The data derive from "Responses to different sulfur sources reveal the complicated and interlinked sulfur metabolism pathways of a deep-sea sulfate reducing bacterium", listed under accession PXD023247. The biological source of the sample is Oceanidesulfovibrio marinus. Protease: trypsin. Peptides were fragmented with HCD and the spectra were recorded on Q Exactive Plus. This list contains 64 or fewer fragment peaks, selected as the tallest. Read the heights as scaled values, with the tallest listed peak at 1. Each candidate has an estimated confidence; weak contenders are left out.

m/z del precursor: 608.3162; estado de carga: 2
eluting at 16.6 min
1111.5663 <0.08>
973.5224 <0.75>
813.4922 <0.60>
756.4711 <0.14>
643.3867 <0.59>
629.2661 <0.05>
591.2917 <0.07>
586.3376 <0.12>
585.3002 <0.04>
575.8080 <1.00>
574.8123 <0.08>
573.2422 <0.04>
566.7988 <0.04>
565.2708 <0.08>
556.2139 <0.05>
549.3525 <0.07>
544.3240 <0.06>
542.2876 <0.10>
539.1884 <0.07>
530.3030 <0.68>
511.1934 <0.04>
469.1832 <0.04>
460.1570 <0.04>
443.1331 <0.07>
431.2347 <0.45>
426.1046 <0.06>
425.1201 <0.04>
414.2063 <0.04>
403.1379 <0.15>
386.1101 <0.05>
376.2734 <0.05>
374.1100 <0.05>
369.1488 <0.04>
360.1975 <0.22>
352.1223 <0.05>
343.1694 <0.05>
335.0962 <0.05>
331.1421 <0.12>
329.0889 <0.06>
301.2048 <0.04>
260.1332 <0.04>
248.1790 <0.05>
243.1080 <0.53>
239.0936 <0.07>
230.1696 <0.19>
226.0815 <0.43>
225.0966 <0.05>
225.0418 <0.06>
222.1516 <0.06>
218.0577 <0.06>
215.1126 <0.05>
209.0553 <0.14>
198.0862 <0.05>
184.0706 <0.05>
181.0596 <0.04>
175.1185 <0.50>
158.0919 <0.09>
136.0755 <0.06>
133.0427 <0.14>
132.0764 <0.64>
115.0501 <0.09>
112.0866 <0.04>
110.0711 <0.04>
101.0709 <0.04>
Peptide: NQC[+57.0215]GLIVAGQR (prob. 99%)
PTMs: carbamidomethylation on C3
Formula: C49H86N18O16S
Monoisotopic mass: 1214.6190 Da
Precursor mass error: -0.9 ppm
Share of listed intensity explained: 60%
Backbone bonds with an ion: 8 of 10
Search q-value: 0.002
Measured neutral mass: 1214.618 Da
Residues the ladder does not order: N1-Q2, G9-Q10
Matched peaks: 175.1185 (y(1)), 360.1975 (y(3)), 431.2347 (y(4)), 530.3030 (y(5)), 643.3867 (y(6)), 756.4711 (y(7)), 813.4922 (y(8)), 973.5224 (y(9)), 243.1080 (b(2)), 403.1379 (b(3)), 460.1570 (b(4)), 573.2422 (b(5)), 158.0919 (y(1)-NH3), 343.1694 (y(3)-NH3), 414.2063 (y(4)-NH3), 225.0966 (b(2)-H2O), 226.0815 (b(2)-NH3), 386.1101 (b(3)-NH3), 443.1331 (b(4)-NH3), 556.2139 (b(5)-NH3), 215.1126 (a(2)), 218.0577 (internal C[+57.0215]G), 331.1421 (internal C[+57.0215]GL), 101.0709 (Imm-Q), 112.0866 (Imm-R-NH3), 133.0427 (Imm-C(cam))